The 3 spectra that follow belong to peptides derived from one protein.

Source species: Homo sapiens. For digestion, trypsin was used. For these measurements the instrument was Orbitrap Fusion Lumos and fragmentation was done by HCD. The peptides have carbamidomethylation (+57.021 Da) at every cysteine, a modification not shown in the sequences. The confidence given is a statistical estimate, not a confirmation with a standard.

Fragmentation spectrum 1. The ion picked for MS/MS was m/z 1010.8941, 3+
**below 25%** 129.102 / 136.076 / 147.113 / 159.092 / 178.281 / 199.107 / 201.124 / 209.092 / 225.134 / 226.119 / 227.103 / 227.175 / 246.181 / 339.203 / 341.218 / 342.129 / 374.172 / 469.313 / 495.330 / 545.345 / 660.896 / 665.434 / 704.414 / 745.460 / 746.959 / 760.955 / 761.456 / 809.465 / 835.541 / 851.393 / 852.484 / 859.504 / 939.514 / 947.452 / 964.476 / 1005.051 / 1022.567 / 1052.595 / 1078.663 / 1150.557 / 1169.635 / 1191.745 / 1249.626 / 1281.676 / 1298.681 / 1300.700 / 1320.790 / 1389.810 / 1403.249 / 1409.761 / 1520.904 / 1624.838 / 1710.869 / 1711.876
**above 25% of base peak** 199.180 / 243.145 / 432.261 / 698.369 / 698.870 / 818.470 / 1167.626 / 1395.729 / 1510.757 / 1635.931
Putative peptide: ILNKPVGLKDLESIDPEFYNSLIWVK - 99%
Assigned peaks: 129.102 = y1-H2O, 136.076 = Imm-Y, 147.113 = y1, 159.092 = Imm-W, 199.107 = internal-PE-CO, 199.180 = a2, 201.124 = internal-SI, 209.092 = internal-PE-H2O, 227.103 = internal-PE, 227.175 = b2, 243.145 = internal-NK, 246.181 = y2, 341.218 = b3, 342.129 = internal-DPE, 374.172 = internal-PEF, 432.261 = y3, 469.313 = b4, 495.330 = internal-PVGLK, 545.345 = y4, 660.896 = b12(2+), 665.434 = b6, 698.369 = y11(2+), 698.870 = y11(2+) M+1, 704.414 = b13(2+), 745.460 = y6, 760.955 = b14(2+), 761.456 = b14(2+) M+1, 809.465 = b15-H2O(2+), 818.470 = b15(2+), 835.541 = b8, 859.504 = y7, 1005.051 = b18(2+), 1022.567 = y8, 1078.663 = b10, 1169.635 = y9, 1191.745 = b11, 1281.676 = y22(2+), 1298.681 = y10, 1320.790 = b12, 1389.810 = b13-H2O, 1395.729 = y11, 1510.757 = y12, 1520.904 = b14, 1635.931 = b15, 1710.869 = y14, 1711.876 = y14 M+1

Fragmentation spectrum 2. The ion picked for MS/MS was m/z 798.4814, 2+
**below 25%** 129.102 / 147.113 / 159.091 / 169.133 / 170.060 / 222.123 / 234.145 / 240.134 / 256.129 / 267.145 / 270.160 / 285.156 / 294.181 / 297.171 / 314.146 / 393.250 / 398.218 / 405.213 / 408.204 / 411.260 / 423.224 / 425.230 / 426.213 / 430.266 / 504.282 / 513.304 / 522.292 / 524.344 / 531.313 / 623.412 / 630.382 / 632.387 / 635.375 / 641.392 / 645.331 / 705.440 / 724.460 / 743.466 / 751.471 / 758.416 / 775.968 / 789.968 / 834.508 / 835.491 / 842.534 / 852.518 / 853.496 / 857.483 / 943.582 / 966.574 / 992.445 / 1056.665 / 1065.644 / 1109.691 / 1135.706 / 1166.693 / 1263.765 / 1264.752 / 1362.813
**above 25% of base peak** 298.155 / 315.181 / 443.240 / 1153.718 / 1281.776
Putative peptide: WKQPLTVIVTPVSK - 99%
Assigned peaks: 129.102 = y1-H2O, 147.113 = y1, 159.091 = Imm-W, 234.145 = y2, 297.171 = b2-H2O, 298.155 = b2-NH3, 315.181 = b2, 411.260 = internal-PLTV, 425.230 = b3-H2O, 426.213 = b3-NH3, 430.266 = y4, 443.240 = b3, 513.304 = y5-H2O, 524.344 = internal-PLTVI, 531.313 = y5, 623.412 = internal-PLTVIV, 630.382 = y6, 641.392 = y12(2+), 705.440 = y13(2+), 743.466 = y7, 789.968 = precursor-NH3(2+), 842.534 = y8, 853.496 = b7, 943.582 = y9, 966.574 = b8, 1056.665 = y10, 1065.644 = b9, 1135.706 = y11-H2O, 1153.718 = y11, 1166.693 = b10, 1264.752 = y12-NH3, 1281.776 = y12, 1362.813 = b12

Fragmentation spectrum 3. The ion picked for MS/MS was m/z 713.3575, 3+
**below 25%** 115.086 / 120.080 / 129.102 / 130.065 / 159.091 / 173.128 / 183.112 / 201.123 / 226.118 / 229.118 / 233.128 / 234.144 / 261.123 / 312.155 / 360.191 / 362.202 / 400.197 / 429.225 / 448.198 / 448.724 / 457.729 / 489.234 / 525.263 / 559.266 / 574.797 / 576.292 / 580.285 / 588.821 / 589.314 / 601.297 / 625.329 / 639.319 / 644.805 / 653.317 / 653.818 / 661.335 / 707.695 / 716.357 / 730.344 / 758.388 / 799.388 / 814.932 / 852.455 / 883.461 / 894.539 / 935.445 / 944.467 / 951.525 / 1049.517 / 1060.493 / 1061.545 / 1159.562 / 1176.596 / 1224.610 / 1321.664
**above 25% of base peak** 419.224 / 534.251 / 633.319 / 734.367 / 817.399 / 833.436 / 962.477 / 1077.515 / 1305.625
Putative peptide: KNWFGPSPYVEVTVDGQSK - 99%
Assigned peaks: 120.080 = Imm-F, 129.102 = y1-H2O, 159.091 = Imm-W, 173.128 = internal-VT-CO, 183.112 = internal-VT-H2O, 201.123 = internal-VT, 226.118 = b2-NH3, 229.118 = internal-VE, 233.128 = internal-PY-CO, 234.144 = y2, 261.123 = internal-PY, 360.191 = internal-PYV, 362.202 = y3, 400.197 = b7-H2O(2+), 419.224 = y4, 429.225 = b3, 448.198 = internal-NWF, 448.724 = b8-H2O(2+), 457.729 = b8(2+), 489.234 = internal-PYVE, 534.251 = y5, 559.266 = b4-NH3, 576.292 = b4, 580.285 = b10-NH3(2+), 633.319 = b5, 644.805 = b11-NH3(2+), 653.317 = b11(2+), 653.818 = b11(2+) M+1, 661.335 = y12(2+), 716.357 = y7-H2O, 734.367 = y7, 799.388 = b7-H2O, 817.399 = b7, 833.436 = y8, 944.467 = y9-H2O, 962.477 = y9, 1049.517 = a9, 1060.493 = b9-NH3, 1061.545 = y10, 1077.515 = b9, 1159.562 = b10-NH3, 1224.610 = y11, 1305.625 = b11, 1321.664 = y12

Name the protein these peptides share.
E3 ubiquitin-protein ligase Itchy homolog (ITCH, Q96J02).

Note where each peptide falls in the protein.
KNWFGPSPYVEVTVDGQSK (34-52), WKQPLTVIVTPVSK (65-78), ILNKPVGLKDLESIDPEFYNSLIWVK (667-692).

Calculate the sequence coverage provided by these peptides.
That is 59 of 903 residues, so 7%.